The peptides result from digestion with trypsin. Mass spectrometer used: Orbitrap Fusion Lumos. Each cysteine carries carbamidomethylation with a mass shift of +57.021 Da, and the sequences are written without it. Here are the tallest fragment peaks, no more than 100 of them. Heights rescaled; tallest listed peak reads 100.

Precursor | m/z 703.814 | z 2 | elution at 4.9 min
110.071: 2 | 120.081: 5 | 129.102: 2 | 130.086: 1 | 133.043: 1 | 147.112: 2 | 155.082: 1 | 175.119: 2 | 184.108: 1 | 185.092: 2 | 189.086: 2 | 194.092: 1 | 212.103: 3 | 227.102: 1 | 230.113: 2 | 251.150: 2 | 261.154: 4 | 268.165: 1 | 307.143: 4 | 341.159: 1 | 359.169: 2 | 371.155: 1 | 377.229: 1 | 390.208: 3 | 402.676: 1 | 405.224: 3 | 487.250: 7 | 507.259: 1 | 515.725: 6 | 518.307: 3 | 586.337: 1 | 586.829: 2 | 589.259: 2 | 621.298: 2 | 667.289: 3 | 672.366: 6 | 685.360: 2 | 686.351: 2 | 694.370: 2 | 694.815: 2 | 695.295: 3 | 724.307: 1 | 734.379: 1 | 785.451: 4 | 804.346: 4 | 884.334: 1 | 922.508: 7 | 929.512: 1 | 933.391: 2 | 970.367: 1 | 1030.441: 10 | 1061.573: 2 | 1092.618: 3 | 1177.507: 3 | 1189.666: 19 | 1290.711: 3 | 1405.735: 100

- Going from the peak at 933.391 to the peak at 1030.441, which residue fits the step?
  They sit 97.050 apart, and that matches proline (P) (residue mass 97.053).

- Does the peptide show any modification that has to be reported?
  No reportable modification.

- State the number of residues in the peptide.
  A total of 11 residues.

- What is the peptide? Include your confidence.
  {"QTFPEHCSLCK": "99%"}

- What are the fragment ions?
  1030.44 -> y8; 515.73 -> y8++; 120.08 -> imm. F; 307.14 -> y2; 804.35 -> y6; 212.10 -> b2-H2O; 667.29 -> y5; 695.30 -> parent-NH3++; 1177.51 -> y9; 230.11 -> b2; 129.10 -> y1-H2O; 147.11 -> y1; 110.07 -> imm. H; 359.17 -> b3-H2O; 589.26 -> y9++; 933.39 -> y7; 724.31 -> internal PEHCSL; 507.26 -> y4; 133.04 -> imm. C(cam); 130.09 -> y1-NH3; 970.37 -> b8-NH3; 402.68 -> y6++
Likely interfering peptide: DTPGLHIGKPENK (2+, m/z 703.38): 261.15 -> y2; 371.16 -> b4; 487.25 -> y4; 621.30 -> b6; 672.37 -> y6; 734.38 -> b7; 785.45 -> y7; 922.51 -> y8; 1092.62 -> y10; 1189.67 -> y11; 1290.71 -> y12